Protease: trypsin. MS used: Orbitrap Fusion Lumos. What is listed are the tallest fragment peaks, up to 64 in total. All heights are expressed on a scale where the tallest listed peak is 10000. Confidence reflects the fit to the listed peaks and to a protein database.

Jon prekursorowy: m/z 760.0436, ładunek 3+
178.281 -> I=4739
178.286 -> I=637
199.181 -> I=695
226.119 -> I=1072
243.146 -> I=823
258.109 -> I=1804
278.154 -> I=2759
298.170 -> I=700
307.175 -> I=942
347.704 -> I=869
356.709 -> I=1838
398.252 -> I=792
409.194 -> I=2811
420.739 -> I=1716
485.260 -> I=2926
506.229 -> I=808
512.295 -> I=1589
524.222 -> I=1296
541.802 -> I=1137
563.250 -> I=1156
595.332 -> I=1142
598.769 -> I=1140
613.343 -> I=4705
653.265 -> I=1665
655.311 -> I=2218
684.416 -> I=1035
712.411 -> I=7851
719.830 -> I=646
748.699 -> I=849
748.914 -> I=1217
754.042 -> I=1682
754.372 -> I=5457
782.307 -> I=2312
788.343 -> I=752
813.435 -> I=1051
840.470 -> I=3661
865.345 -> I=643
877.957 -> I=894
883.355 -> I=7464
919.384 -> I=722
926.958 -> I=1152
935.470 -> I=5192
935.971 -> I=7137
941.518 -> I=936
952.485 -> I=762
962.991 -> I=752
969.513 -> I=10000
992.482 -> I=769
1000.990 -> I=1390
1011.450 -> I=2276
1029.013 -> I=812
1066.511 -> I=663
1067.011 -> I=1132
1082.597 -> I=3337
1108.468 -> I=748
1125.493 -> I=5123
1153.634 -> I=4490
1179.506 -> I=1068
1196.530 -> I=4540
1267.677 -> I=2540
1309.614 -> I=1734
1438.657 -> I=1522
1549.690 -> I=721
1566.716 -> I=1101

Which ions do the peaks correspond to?
NK internal (243.146), QE internal (258.109), y2 (278.154), b6-H2O++ (298.170), b6++ (307.175), b7-H2O++ (347.704), b7++ (356.709), b4 (398.252), y3 (409.194), b8++ (420.739), b9++ (485.260), y8++ (506.229), b5 (512.295), y4 (524.222), b10++ (541.802), y9++ (563.250), b6-H2O (595.332), y10++ (598.769), b6 (613.343), y5 (653.265), y11++ (655.311), a7 (684.416), b7 (712.411), y12++ (719.830), b14++ (748.914), p-H2O+++ (754.042), p-NH3+++ (754.372), y6 (782.307), b15++ (813.435), b8 (840.470), y7-H2O (865.345), b16++ (877.957), y7 (883.355), b17-NH3++ (926.958), b17++ (935.470), b17++ M+1 (935.971), a9 (941.518), b9-NH3 (952.485), b9 (969.513), b18-NH3++ (992.482), b18++ (1000.990), y8 (1011.450), b19++ (1066.511), b19++ M+1 (1067.011), b10 (1082.597), y9-NH3 (1108.468), y9 (1125.493), b11 (1153.634), y10-NH3 (1179.506), y10 (1196.530), b12 (1267.677), y11 (1309.614), y12 (1438.657), y13-NH3 (1549.690), y13 (1566.716)

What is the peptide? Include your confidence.
RAGINTVQELANKTEEDMMK
Confidence: secure, 99%